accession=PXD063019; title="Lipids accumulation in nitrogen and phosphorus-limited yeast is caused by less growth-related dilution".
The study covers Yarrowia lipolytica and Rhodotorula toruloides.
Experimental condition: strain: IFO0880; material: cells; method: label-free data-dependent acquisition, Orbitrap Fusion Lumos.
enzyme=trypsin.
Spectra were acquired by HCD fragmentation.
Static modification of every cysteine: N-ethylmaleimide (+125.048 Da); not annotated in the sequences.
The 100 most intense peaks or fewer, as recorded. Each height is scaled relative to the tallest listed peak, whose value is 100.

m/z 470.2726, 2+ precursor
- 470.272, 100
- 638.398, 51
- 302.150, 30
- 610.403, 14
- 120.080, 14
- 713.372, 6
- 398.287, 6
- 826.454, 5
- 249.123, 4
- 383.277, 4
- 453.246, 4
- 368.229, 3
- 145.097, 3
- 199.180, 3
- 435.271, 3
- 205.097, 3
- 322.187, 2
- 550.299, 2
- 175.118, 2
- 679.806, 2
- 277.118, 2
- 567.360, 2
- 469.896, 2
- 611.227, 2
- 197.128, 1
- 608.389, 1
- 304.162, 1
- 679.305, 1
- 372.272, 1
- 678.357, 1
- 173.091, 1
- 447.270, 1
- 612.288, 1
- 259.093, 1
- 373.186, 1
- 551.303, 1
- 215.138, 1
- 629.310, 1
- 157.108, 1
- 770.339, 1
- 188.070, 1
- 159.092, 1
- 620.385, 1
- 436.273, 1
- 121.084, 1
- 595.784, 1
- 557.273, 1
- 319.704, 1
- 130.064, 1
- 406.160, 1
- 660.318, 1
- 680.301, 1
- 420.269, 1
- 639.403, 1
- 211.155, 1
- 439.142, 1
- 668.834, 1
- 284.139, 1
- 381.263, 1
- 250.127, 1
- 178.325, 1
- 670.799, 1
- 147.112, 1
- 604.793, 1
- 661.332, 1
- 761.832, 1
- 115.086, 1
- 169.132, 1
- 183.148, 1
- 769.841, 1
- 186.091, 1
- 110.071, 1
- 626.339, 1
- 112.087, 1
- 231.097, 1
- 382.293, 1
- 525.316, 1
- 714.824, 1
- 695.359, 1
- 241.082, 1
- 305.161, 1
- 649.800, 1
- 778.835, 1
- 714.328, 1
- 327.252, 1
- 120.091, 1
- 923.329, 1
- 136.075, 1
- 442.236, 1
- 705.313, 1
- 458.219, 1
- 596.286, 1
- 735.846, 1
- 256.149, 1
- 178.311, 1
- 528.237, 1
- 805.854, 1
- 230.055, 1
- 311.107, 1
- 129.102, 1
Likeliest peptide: ILRPSAPW
Probability: 0.99
Modifications: none | Precursor mass error: -3.3 ppm | Matched intensity: 70% | Cleavages seen: 6 of 7 | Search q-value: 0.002 | Cleavage: one end was not made by the enzyme
What each peak is:
  112.087 immonium R-NH3
  159.092 immonium W
  199.180 a2+
  205.097 y1+
  284.139 y2-H2O+
  302.150 y2+
  319.704 b6++
  368.229 b7++
  373.186 y3+
  383.277 b3+
  470.272 p++
  557.273 y5+
  567.360 b5+
  610.403 a6+
  620.385 b6-H2O+
  638.398 b6+
  639.403 b6+ M+1
  695.359 y6-H2O+
  713.372 y6+
  826.454 y7+